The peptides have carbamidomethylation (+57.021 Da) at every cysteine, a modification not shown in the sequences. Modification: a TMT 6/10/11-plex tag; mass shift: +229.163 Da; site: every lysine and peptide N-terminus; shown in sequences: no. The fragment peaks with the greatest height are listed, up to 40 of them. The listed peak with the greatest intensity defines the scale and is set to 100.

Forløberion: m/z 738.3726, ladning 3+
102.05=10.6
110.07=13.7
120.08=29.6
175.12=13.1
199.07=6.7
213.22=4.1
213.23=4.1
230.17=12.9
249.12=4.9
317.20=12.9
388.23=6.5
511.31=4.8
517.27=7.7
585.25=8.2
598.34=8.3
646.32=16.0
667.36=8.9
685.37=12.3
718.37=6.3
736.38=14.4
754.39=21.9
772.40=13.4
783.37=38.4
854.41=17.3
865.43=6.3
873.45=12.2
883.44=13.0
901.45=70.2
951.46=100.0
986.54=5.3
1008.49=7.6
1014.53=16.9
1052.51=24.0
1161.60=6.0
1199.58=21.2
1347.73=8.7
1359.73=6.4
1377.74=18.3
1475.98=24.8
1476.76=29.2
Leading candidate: SPPSSSEIFTPAHEENVR - 0.99
Formula: C93[13C]4H150N25[15N]O33; Calculated mass: 2212.0963 Da; Precursor error: -0.2 ppm; Intensity explained: 79%; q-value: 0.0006; Stretches of unproven order: N16-V17
Fragment annotation:
102.05=10.6 immonium E
110.07=13.7 immonium H
120.08=29.6 immonium F
175.12=13.1 y_1+
199.07=6.7 ?
213.22=4.1 ?
213.23=4.1 ?
230.17=12.9 cleaved tag
249.12=4.9 FT internal
317.20=12.9 b_1+
388.23=6.5 y_3+
511.31=4.8 b_3+
517.27=7.7 y_4+
585.25=8.2 PPSSSE internal
598.34=8.3 b_4+
646.32=16.0 y_5+
667.36=8.9 b_5-H2O+
685.37=12.3 b_5+
718.37=6.3 ?
736.38=14.4 ?
754.39=21.9 b_6-H2O+
772.40=13.4 b_6+
783.37=38.4 y_6+
854.41=17.3 y_7+
865.43=6.3 ?
873.45=12.2 a_7+
883.44=13.0 b_7-H2O+
901.45=70.2 b_7+
951.46=100.0 y_8+
986.54=5.3 a_8+
1008.49=7.6 ?
1014.53=16.9 b_8+
1052.51=24.0 y_9+
1161.60=6.0 b_9+
1199.58=21.2 y_10+
1347.73=8.7 ?
1359.73=6.4 ?
1377.74=18.3 ?
1475.98=24.8 ?
1476.76=29.2 ?

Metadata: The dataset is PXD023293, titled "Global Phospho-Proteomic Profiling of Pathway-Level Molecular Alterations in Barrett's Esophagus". Species: Homo sapiens. Sample details: material: esophageal biopsy; multiplexed: Barrett's esophagus, paired adjacent normal and non-Barrett's control biopsies. The digestion used trypsin. The data come from Q Exactive HF-X. The software merged each recognised isotope cluster into one peak at charge 1.